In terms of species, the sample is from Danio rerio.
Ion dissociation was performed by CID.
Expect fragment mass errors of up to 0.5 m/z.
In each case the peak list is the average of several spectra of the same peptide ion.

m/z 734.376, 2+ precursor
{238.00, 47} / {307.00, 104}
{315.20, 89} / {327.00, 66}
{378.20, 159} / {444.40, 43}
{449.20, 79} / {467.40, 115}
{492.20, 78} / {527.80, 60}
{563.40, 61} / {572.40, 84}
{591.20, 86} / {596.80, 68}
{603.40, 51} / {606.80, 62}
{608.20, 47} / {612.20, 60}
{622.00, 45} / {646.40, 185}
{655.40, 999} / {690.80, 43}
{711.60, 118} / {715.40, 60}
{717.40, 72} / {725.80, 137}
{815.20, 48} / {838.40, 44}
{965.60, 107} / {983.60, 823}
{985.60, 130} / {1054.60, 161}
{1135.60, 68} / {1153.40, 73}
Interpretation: SAPSAAPANEKEPAK (99%)
PTMs: none
Elemental formula: C62H102N18O23
Monoisotopic mass: 1466.7365 Da
Matched intensity: 65%
Organism: Danio rerio
Stretches of unproven order: P7-E10, P13-K15
Fragment matches: 315.20 y3, 444.40 y4, 467.40 b6-H2O, 527.80 y10²⁺, 563.40 y11²⁺, 572.40 y5, 606.80 y12²⁺, 646.40 y13-H2O²⁺, 655.40 y13²⁺, 690.80 y14²⁺, 965.60 y9-H2O, 983.60 y9, 1054.60 y10, 1135.60 b12-H2O